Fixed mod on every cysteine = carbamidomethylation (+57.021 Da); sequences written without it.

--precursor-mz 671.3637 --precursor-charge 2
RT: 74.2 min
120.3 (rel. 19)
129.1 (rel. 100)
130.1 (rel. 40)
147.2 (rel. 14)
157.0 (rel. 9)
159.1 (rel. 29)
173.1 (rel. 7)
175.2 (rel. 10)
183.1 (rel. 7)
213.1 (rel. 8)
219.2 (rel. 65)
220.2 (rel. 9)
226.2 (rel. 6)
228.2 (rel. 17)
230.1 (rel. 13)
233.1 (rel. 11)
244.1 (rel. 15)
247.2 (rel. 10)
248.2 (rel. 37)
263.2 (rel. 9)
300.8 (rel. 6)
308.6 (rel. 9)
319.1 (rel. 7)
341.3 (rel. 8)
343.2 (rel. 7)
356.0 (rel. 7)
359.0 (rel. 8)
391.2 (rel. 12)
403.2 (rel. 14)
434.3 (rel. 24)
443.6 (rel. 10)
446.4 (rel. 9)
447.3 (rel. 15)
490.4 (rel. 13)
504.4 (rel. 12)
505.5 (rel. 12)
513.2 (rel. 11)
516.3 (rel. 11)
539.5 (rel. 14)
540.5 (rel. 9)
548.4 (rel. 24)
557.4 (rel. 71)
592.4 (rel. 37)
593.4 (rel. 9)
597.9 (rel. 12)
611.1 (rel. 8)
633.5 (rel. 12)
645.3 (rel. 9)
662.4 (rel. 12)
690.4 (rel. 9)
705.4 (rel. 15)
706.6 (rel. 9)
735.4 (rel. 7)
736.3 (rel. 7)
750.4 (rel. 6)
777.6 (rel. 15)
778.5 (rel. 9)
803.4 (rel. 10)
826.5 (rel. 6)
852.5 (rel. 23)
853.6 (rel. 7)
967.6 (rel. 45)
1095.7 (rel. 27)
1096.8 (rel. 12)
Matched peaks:
* 129.1 = y1-H2O
* 147.2 = y1
* 159.1 = W immonium
* 219.2 = a2
* 247.2 = b2
* 248.2 = y2
* 434.3 = y3
* 490.4 = b4
* 505.5 = y4
* 548.4 = y9++
* 592.4 = y5
* 593.4 = y5 isotope
* 597.9 = y10++
* 662.4 = parent-H2O++
* 705.4 = y6
* 750.4 = b6
* 852.5 = y7
* 853.6 = y7 isotope
* 967.6 = y8
* 1095.7 = y9
* 1096.8 = y9 isotope
Candidates:
* FVKDFISAWTK 0.99
PTMs: none
Theoretical neutral mass: 1340.7129 Da
Precursor error: -0.0 ppm
Share of listed intensity explained: 51%
Cleavages seen: 10 of 10
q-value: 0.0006
Precursor neutral mass: 1340.713 Da
Order not shown by the fragments: none

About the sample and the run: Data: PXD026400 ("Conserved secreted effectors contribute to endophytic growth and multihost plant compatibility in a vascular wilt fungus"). The material is from Fusarium oxysporum f. sp. lycopersici 4287. The sample: strain: 4287; extract: secreted proteins, 3 kDa cutoff concentrate, in-gel trypsin digest. Protein cleavage by trypsin. The experiment used LTQ Orbitrap Elite as its mass spectrometer. Low-resolution MS/MS; allow 0.5 m/z on fragment masses.